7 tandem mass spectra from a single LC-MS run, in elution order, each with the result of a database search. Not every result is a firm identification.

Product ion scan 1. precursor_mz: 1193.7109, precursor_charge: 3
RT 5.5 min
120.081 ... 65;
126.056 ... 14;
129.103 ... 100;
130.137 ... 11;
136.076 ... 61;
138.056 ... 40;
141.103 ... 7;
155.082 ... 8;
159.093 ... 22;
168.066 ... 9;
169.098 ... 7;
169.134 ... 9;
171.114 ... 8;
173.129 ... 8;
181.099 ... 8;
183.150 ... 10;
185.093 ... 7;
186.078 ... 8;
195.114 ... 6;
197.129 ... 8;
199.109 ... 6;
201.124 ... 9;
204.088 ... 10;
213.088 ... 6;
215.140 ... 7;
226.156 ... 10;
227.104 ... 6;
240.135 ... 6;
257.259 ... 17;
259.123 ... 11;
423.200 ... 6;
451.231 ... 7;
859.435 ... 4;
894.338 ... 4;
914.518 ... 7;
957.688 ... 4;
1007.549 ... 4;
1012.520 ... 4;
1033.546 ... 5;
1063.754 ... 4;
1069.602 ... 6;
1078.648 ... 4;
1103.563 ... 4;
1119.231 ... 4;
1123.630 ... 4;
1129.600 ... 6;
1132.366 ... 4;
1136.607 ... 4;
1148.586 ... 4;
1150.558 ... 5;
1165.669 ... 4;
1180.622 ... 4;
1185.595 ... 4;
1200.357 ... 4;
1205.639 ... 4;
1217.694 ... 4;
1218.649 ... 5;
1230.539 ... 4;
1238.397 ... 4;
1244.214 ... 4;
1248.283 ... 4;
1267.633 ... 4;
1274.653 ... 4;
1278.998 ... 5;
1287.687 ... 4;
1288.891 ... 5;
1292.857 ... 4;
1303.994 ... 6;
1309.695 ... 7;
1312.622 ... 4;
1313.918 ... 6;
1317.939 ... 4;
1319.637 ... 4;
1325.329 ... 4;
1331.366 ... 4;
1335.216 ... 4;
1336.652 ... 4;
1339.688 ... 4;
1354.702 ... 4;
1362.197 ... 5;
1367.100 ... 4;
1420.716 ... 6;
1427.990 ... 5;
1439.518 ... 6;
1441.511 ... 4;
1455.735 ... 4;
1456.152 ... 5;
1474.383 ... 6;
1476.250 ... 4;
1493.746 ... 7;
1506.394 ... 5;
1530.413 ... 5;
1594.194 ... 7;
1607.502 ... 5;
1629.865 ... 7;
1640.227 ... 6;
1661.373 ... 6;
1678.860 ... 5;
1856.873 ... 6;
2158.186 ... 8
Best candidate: unknown

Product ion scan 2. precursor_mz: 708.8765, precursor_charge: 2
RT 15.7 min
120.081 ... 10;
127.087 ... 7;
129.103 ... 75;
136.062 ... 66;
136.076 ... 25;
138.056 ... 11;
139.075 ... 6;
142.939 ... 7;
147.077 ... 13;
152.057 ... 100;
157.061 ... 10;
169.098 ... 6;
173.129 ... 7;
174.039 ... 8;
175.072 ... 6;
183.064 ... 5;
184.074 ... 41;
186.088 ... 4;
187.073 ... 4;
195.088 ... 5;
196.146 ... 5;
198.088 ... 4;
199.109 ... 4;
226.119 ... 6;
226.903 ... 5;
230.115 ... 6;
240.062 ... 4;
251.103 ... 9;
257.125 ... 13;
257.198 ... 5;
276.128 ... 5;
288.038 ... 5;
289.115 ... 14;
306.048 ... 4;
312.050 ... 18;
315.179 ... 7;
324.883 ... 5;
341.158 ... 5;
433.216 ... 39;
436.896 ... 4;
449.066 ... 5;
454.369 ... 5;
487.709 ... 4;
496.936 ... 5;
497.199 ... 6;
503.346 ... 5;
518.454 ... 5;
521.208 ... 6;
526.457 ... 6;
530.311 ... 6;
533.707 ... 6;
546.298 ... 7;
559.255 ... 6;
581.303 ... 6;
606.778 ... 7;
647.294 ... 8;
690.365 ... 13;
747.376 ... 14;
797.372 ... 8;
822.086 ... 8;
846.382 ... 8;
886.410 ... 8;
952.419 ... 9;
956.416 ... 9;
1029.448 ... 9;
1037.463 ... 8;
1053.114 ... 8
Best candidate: no confident match

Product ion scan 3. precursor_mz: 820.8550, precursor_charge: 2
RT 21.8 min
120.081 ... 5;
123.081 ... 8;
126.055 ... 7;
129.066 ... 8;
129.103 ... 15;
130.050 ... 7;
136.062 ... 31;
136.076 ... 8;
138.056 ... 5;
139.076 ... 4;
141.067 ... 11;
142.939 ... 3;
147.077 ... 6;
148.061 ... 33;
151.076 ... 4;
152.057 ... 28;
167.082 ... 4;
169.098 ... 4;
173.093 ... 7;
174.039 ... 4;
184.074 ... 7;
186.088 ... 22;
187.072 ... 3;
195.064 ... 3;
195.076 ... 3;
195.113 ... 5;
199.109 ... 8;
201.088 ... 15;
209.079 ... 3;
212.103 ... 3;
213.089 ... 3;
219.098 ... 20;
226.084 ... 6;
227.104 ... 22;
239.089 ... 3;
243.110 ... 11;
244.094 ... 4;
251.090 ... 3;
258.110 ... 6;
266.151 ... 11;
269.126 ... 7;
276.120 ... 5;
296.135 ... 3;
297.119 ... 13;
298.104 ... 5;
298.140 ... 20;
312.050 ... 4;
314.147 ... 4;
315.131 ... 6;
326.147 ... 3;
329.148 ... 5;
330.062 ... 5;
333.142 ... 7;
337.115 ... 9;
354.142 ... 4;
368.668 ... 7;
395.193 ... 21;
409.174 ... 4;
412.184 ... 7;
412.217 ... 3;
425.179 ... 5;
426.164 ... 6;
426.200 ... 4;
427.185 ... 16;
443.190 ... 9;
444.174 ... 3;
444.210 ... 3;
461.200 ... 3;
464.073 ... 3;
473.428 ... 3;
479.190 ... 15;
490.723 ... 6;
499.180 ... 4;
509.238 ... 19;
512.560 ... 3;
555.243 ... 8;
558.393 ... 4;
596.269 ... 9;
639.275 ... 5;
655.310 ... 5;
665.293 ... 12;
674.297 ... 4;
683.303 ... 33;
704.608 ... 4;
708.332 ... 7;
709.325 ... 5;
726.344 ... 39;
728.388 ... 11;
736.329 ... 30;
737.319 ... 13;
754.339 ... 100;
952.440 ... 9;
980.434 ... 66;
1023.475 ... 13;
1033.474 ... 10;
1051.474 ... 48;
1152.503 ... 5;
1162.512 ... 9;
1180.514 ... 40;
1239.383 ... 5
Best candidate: PPAENSSAPEAEQGGAE (prob. 99%)
Labelled peaks: 129.066 is int GA | 130.050 is y1-H2O | 148.061 is y1 | 169.098 is int PA | 186.088 is int QG | 195.113 is b2 | 199.109 is int PE-CO | 201.088 is y2-H2O | 219.098 is y2 | 226.084 is int EN-H2O | 227.104 is int PE | 243.110 is int QGG | 244.094 is int EN | 258.110 is y3-H2O | 266.151 is b3 | 276.120 is y3 | 298.140 is int PAE | 314.147 is int QGGA | 315.131 is y4-H2O | 329.148 is int AEQ | 333.142 is y4 | 395.193 is b4 | 412.184 is int PAEN | 427.185 is int PEAE | 443.190 is y5-H2O | 444.174 is y5-NH3 | 461.200 is y5 | 509.238 is b5 | 555.243 is int PEAEQ | 596.269 is b6 | 655.310 is a7 | 665.293 is b7-H2O | 683.303 is b7 | 726.344 is a8 | 736.329 is b8-H2O | 737.319 is b8-NH3 | 754.339 is b8 | 952.440 is a10 | 980.434 is b10 | 1023.475 is a11 | 1051.474 is b11 | 1162.512 is b12-H2O | 1180.514 is b12

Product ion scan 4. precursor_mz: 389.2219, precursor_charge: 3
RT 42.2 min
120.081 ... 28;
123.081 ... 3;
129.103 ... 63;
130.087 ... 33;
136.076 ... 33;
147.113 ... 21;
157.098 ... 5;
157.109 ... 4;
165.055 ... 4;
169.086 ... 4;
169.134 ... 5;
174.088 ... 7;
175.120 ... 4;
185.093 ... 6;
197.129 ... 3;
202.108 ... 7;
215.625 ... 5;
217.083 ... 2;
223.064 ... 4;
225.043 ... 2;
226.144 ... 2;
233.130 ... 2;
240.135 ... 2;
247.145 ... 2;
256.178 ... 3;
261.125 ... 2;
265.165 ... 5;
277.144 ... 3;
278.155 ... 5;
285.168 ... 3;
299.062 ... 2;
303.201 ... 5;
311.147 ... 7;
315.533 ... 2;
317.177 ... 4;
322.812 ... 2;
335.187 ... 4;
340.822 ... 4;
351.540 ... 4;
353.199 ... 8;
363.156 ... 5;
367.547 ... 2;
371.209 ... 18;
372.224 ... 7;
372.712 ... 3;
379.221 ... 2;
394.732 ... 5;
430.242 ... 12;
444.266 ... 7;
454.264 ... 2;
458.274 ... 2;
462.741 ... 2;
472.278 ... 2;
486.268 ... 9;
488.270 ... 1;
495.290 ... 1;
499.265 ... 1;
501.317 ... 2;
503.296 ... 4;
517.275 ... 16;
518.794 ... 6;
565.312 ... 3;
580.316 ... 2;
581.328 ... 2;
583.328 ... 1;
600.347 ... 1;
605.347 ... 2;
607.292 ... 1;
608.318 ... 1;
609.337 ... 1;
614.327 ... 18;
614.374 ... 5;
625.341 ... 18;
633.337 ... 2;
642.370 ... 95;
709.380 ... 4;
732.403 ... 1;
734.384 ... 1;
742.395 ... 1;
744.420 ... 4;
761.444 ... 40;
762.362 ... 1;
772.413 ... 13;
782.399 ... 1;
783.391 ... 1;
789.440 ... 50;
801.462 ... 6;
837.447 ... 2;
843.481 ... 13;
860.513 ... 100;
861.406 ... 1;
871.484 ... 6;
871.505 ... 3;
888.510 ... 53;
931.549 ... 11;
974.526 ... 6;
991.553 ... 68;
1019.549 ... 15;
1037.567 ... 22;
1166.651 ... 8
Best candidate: RVTERFVMK (prob. 95%)
Labelled peaks: 120.081 is imm F | 129.103 is y1-H2O | 130.087 is y1-NH3 | 147.113 is y1 | 247.145 is int FV | 256.178 is b2 | 261.125 is y2-NH3 | 278.155 is y2 | 458.274 is a4 | 486.268 is b4 | 583.328 is prec(2+) | 614.374 is a5 | 625.341 is b5-NH3 | 642.370 is b5 | 761.444 is a6 | 772.413 is b6-NH3 | 789.440 is b6 | 860.513 is a7 | 871.484 is b7-NH3 | 888.510 is b7 | 991.553 is a8 | 1019.549 is b8

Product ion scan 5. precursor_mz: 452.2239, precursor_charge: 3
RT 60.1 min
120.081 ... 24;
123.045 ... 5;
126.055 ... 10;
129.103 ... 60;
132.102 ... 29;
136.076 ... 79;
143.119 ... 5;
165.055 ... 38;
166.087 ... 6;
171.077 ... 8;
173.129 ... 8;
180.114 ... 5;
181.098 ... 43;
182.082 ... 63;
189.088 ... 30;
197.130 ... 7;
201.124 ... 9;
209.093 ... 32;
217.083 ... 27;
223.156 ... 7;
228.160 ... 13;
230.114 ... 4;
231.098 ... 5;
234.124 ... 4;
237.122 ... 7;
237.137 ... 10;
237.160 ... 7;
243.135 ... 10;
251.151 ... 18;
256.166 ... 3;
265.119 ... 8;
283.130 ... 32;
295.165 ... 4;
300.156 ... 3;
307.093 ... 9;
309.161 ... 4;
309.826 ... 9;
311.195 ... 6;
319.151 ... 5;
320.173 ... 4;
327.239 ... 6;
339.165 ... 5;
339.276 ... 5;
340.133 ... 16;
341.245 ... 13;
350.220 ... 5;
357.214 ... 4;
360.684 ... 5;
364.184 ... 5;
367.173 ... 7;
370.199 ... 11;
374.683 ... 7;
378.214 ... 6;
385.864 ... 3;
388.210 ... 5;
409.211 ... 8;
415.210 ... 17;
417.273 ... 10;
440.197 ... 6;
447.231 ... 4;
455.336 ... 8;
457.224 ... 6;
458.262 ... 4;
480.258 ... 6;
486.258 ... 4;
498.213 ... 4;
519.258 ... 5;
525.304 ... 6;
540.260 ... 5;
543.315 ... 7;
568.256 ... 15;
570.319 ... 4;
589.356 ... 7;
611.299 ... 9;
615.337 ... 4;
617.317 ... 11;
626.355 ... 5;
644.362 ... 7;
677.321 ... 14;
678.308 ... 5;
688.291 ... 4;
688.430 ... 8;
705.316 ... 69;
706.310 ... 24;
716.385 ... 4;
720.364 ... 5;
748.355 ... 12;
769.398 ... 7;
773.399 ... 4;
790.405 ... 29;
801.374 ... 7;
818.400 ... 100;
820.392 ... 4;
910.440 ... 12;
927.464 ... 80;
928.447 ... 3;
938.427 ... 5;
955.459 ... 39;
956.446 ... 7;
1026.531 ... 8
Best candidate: not identified

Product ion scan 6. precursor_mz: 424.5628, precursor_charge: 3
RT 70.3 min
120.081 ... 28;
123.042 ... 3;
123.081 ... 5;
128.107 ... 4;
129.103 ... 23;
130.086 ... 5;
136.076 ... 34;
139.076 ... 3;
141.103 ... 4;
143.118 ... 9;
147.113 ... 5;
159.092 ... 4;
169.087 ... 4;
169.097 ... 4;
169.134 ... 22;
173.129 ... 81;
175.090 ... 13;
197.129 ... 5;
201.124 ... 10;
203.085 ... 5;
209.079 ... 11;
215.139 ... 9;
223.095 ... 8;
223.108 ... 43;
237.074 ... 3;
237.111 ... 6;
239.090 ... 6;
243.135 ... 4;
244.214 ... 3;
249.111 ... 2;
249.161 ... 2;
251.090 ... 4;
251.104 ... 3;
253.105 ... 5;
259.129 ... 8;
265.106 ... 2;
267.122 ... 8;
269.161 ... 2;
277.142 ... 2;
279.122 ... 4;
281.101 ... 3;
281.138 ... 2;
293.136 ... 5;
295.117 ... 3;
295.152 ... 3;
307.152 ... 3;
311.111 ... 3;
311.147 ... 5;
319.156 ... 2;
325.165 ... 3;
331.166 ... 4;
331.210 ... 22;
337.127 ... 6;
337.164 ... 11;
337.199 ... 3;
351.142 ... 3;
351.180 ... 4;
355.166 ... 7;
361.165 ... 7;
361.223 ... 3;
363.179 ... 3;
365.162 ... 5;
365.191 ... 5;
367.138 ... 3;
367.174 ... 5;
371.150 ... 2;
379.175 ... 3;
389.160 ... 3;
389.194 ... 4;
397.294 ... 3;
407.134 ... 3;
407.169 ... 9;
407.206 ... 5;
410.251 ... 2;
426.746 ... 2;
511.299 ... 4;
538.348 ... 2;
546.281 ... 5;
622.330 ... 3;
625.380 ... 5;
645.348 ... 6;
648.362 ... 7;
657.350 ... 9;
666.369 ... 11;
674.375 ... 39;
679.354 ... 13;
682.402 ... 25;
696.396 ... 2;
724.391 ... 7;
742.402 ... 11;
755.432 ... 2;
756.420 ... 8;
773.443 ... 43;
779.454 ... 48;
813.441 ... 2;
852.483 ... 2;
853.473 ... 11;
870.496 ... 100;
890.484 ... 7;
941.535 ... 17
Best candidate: SYLEPGSIRHI (prob. 95%)
Labelled peaks: 136.076 is imm Y | 223.108 is a2 | 251.104 is b2 | 269.161 is y2 | 511.299 is y9(2+) | 538.348 is y4 | 625.380 is y5 | 682.402 is y6 | 779.454 is y7 | 890.484 is y8-H2O

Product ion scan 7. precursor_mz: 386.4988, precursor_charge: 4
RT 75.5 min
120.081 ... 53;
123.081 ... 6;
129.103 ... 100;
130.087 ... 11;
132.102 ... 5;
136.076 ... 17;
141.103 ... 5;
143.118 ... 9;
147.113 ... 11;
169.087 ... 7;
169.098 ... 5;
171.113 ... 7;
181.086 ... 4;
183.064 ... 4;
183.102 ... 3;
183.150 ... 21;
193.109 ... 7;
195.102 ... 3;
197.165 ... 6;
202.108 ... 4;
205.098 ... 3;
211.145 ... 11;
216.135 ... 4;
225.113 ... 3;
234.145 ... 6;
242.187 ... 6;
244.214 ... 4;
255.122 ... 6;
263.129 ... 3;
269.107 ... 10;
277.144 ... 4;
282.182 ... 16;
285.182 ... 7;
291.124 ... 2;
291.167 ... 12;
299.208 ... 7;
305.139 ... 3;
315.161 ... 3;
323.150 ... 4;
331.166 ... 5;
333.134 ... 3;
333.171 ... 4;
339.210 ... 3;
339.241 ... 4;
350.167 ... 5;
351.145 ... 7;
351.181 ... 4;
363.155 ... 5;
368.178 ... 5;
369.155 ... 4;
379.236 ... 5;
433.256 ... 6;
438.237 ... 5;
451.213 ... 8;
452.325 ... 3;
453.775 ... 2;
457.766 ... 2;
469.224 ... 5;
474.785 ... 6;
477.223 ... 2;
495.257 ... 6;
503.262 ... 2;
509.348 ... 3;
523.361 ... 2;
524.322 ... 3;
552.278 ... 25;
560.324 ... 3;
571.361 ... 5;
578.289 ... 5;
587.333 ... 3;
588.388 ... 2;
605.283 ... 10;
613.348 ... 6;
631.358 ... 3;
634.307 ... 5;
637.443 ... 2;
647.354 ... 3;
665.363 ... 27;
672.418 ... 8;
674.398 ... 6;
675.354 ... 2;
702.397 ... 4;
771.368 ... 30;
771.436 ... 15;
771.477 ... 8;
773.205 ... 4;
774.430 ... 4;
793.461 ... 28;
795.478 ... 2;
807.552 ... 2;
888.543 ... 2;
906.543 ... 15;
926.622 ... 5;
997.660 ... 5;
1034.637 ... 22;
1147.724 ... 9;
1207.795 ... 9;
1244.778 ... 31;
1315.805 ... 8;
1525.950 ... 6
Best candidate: KVAPLKIKLGGFGSK (prob. 99%)
Labelled peaks: 120.081 is imm F | 129.103 is y1-H2O | 130.087 is y1-NH3 | 141.103 is b3-H2O(2+) | 147.113 is y1 | 211.145 is b2-NH3 | 216.135 is y2-H2O | 234.145 is y2 | 282.182 is b3-NH3 | 291.167 is y3 | 299.208 is b3 | 339.241 is int PLK | 379.236 is b4-NH3 | 438.237 is y4 | 452.325 is int PLKI | 453.775 is y9(2+) | 495.257 is y5 | 509.348 is b5 | 552.278 is y6 | 637.443 is b6 | 647.354 is y7-H2O | 665.363 is y7 | 793.461 is y8 | 906.543 is y9 | 1034.637 is y10 | 1147.724 is y11 | 1244.778 is y12 | 1315.805 is y13

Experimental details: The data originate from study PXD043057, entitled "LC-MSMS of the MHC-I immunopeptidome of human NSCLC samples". Organism: Homo sapiens. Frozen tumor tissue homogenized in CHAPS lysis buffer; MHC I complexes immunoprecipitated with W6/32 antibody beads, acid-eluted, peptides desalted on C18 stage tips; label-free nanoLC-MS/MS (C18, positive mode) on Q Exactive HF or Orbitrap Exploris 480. Sample conditions: material: lung tumor tissue; clinical group: non-small cell lung carcinoma; extract: MHC class I immunoprecipitation (W6/32), eluted peptides. The peptides were measured without protease digestion.